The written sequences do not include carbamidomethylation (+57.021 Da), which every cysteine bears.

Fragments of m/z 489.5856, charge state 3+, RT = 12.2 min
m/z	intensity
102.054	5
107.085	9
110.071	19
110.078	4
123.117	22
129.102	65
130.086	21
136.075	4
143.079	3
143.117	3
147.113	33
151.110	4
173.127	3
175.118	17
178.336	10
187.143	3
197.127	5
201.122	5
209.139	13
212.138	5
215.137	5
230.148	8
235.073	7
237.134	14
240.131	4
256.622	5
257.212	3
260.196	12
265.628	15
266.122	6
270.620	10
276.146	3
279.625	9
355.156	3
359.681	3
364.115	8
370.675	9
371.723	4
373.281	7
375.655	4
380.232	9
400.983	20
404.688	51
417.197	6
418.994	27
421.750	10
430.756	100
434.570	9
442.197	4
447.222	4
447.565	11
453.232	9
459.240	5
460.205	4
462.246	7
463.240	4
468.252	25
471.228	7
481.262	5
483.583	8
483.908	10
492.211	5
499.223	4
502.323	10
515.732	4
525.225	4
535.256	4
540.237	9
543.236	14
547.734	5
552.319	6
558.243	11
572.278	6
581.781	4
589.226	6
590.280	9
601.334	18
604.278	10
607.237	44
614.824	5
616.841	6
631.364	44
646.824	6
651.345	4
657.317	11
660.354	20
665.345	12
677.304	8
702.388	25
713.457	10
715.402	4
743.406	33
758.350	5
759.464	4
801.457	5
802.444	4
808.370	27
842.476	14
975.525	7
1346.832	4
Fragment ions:
102.054 → imm. E
129.102 → y1-H2O
130.086 → y1-NH3
147.113 → y1
187.143 → y3++
235.073 → b2
260.196 → y2
364.115 → b3
371.723 → y6-NH3++
373.281 → y3
380.232 → y6++
421.750 → y7-H2O++
430.756 → y7++
460.205 → int SEKD
468.252 → prec-CH4SO+++
483.583 → prec-H2O+++
483.908 → prec-NH3+++
492.211 → b4
502.323 → y4
543.236 → b5-CH4SO
547.734 → b9++
552.319 → y9++
589.226 → b5-H2O
604.278 → b10++
607.237 → b5
616.841 → y10++
631.364 → y5
651.345 → y11-H2O++
660.354 → y11++
759.464 → y6
975.525 → y8
Interpretation: M(ox)SEKDTKEEILK
Reliability: secure
Other contenders: none in contention
Modifications: oxidation on M1
Molecular formula: C61H107N15O24S
Monoisotopic mass: 1465.7334 Da
Explained intensity: 45%
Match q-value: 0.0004
Residues the ladder does not order: none

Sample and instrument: Sample source (organism): Homo sapiens. enzyme=trypsin. Tandem mass spectra were obtained on Orbitrap Fusion Lumos.